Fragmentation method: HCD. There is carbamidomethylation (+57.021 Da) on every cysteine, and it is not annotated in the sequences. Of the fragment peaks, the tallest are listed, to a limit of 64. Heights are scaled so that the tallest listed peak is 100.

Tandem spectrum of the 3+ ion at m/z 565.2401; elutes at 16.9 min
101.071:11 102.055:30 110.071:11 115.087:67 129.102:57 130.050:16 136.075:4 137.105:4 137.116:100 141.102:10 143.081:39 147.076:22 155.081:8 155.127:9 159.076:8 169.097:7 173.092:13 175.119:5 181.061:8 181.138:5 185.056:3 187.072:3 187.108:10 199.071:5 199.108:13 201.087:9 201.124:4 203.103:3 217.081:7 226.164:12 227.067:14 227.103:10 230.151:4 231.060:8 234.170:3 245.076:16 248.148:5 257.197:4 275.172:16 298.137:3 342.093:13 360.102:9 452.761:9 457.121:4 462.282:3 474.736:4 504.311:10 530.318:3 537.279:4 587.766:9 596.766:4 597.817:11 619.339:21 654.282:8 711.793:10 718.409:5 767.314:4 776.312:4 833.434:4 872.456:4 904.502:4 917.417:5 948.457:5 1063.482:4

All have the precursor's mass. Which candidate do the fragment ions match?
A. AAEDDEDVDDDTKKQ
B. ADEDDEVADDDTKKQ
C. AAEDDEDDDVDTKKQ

C
Count the b and y ions that match: 12 for A, 5 for B and 14 for C.

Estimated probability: 0.99
Fragment ions: 115.087 [a2], 143.081 [b2], 102.055 [imm(E)], 147.076 [y1], 619.339 [y5], 130.050 [y1-NH3], 275.172 [y2], 342.093 [int EDD-H2O], 101.071 [imm(Q)], 504.311 [y4], 711.793 [y12++], 587.766 [y10-H2O++], 360.102 [int EDD], 654.282 [y11++], 718.409 [y6], 948.457 [y8], 1063.482 [y9], 474.736 [y8++], 776.312 [y13++], 767.314 [y13-H2O++], 596.766 [y10++], 833.434 [y7]